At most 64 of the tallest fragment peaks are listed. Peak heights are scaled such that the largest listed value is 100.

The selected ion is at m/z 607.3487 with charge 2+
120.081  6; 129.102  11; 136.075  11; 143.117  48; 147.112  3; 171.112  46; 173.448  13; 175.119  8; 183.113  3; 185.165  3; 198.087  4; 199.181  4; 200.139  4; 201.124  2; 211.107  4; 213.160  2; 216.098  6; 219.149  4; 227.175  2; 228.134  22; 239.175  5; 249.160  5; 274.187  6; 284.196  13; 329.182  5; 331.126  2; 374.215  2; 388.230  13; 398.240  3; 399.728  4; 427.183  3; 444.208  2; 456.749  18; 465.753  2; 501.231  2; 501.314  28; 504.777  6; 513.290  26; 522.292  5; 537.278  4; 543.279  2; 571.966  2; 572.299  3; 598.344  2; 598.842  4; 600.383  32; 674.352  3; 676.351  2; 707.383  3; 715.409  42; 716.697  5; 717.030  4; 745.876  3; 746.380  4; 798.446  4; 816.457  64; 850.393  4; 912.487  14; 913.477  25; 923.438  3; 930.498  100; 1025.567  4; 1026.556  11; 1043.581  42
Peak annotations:
a2+ 143.12
b2+ 171.11
y1+ 175.12
VI-CO internal 185.17
NT-H2O internal 198.09
IN-CO internal 200.14
VI internal 213.16
NT internal 216.10
IN internal 228.13
y2+ 274.19
b3+ 284.20
INT internal 329.18
NTD internal 331.13
y3+ 388.23
b4+ 398.24
y7-H2O++ 399.73
INTD internal 444.21
y8-H2O++ 456.75
y8++ 465.75
y4+ 501.31
y9-H2O++ 513.29
y9++ 522.29
precursor-H2O++ 598.34
y5+ 600.38
y6+ 715.41
y7-H2O+ 798.45
y7+ 816.46
y8-H2O+ 912.49
y8-NH3+ 913.48
y8+ 930.50
y9-H2O+ 1025.57
y9-NH3+ 1026.56
y9+ 1043.58
Best hit: AVINTDVLNVR
How sure: 0.99
Formula: C52H92N16O17; Calculated monoisotopic mass: 1212.6826 Da; Precursor mass error: +0.2 ppm; Backbone bonds with an ion: 9 of 10; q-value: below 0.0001

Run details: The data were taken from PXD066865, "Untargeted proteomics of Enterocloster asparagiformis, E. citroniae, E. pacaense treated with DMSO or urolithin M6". The sample: material: cell lysate; treatment: vehicle (DMSO); time: 4 h. Proteolysis: trypsin. Tandem mass spectra were obtained on Orbitrap Fusion.